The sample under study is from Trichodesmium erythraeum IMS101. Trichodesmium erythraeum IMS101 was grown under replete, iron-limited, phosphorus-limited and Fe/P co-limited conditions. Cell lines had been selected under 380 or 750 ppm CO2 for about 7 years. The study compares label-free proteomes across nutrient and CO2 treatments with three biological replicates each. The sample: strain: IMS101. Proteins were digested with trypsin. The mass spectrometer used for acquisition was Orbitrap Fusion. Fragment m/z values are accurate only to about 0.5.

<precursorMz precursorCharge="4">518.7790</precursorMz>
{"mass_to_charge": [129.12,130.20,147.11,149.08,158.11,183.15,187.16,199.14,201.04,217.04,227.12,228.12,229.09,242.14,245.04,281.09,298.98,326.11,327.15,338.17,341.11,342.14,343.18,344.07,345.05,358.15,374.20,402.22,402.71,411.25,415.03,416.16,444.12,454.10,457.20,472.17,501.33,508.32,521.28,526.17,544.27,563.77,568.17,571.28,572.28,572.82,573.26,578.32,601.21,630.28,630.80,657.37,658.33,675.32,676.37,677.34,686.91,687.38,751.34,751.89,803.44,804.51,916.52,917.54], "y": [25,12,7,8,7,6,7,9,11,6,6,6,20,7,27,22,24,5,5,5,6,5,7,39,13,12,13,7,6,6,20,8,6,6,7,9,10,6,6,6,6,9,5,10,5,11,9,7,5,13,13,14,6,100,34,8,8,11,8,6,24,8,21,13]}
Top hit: GAVEDVELDEVLKPGFGGIK
Certainty: 99%
Alternatives: none in contention
Matched intensity: 51% | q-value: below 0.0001 | Stretches of unproven order: G1-V3, E4-D5, D9-E10, G17-I19
What each peak is: 147.11 is y1, 374.20 is y4, 521.28 is y5, 578.32 is y6, 675.32 is y7, 338.17 is y7²⁺, 803.44 is y8, 402.22 is y8²⁺, 916.52 is y9, 508.32 is y10²⁺, 630.28 is y12²⁺, 687.38 is y13²⁺, 751.34 is y14²⁺, 501.33 is y14³⁺, 228.12 is b3, 472.17 is b5, 571.28 is b6, 242.14 is y2-H2O, 657.37 is y7-H2O, 563.77 is y11-H2O²⁺, 454.10 is b5-H2O, 129.12 is b2 or y1-H2O, 572.82 is y11²⁺ or y16³⁺, 572.28 is b6 M+1, 676.37 is y7 M+1, 804.51 is y8 M+1, 917.54 is y9 M+1